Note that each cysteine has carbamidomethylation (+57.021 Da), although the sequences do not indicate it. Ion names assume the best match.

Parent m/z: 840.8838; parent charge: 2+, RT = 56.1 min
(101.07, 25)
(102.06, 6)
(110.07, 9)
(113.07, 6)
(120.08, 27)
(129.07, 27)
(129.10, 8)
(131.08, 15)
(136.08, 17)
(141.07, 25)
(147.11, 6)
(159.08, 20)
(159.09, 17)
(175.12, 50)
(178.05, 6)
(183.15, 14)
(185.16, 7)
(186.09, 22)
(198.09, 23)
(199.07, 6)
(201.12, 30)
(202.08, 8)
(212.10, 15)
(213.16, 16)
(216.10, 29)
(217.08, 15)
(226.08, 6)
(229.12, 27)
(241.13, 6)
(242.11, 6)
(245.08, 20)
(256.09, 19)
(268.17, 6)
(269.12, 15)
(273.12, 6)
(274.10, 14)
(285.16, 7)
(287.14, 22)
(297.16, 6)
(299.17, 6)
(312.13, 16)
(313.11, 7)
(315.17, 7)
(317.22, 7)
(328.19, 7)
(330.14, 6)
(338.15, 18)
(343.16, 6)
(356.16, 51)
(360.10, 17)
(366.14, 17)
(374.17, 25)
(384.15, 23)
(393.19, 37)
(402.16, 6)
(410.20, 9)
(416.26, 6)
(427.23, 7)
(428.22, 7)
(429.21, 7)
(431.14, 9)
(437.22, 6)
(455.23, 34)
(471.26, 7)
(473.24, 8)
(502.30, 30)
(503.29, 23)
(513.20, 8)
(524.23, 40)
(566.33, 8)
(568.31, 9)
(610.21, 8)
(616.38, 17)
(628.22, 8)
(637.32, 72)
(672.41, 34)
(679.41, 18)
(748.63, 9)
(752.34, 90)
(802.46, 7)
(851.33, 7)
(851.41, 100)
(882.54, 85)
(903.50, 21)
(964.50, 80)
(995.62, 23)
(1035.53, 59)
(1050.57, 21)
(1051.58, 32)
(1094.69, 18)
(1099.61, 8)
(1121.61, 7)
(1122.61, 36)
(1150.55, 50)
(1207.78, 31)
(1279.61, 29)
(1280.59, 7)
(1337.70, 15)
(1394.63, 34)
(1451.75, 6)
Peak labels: a2 101.07, E immonium 102.06, b2 129.07, y1 175.12, b3 186.09, int. GTD-H2O 256.09, b4-H2O 269.12, int. GTD 274.10, b4 287.14, int. LVD 328.19, int. DED 360.10, a5 374.17, b5-H2O 384.15, y3 393.19, b5 402.16, int. DEDA 431.14, b6-H2O 513.20, y4 524.23, b7-H2O 628.22, y5 637.32, y6 752.34, y7 851.41, y8 964.50, y9 1035.53, y10 1150.55, y11 1279.61, y12 1394.63
Match: GAGTDEDALVDIMSMR, 99%
Mods: none | Elemental formula: C67H113N19O27S2 | Precursor error: +2.1 ppm | Explained intensity: 44% | Cleavages seen: 13 of 15 | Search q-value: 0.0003 | Order not shown by the fragments: G1-A2, S14-M15

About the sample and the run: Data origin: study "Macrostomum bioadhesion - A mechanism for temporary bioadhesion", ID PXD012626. Sample species: Macrostomum lignano. Digestion enzyme: trypsin. Instrument = Q Exactive; fragmentation = HCD.